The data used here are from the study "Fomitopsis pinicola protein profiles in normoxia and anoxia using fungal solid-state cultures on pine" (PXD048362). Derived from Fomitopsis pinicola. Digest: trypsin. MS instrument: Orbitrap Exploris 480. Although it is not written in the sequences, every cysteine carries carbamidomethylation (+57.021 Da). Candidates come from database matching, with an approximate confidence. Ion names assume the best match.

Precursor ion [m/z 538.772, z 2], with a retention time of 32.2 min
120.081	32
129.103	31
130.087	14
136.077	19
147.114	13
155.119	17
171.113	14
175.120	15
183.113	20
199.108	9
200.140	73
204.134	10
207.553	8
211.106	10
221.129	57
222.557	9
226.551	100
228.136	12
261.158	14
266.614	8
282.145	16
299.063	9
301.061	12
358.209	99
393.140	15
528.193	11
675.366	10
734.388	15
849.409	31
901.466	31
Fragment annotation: y1 +K = 147.114, y2 +G = 204.134, y3 +G = 261.158, y4 +P = 358.209, y7 +YNV = 734.388, y8 +D = 849.409, b2 +NL = 228.136, y1-18 = 129.103, y1-17 = 130.087, a2 = 200.140, int(DYN) = 393.140, immonium Y = 136.077
Assignment: NLDYNVPGGK [99%]
PTMs: none
Matched intensity: 47%
Backbone bonds with an ion: 6 of 9
Measured neutral mass: 1075.529 Da